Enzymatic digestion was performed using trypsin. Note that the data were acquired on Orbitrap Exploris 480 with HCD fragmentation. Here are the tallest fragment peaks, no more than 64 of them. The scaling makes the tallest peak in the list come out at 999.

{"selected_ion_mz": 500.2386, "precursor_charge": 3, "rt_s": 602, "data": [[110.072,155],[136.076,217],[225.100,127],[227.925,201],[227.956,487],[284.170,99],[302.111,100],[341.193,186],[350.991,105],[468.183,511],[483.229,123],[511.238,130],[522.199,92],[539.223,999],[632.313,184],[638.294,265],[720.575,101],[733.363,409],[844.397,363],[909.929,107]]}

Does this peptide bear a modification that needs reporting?
The answer is no.

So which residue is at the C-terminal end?
That is lysine (K).

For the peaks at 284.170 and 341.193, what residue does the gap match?
A difference of 57.023 is observed; it matches glycine (G), residue mass 57.021.

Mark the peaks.
284.170 [y2], 341.193 [y3], 632.313 [y5], 733.363 [y6], 225.100 [b2], 468.183 [b4], 539.223 [b5], 638.294 [b6], 844.397 [y7-NH3], 522.199 [b5-NH3], 110.072 [Imm-H], 136.076 [Imm-Y]

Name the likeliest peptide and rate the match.
SHDQAVQTYQGHK [almost certain, 99%]

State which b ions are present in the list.
b2, b4, b5 and b6.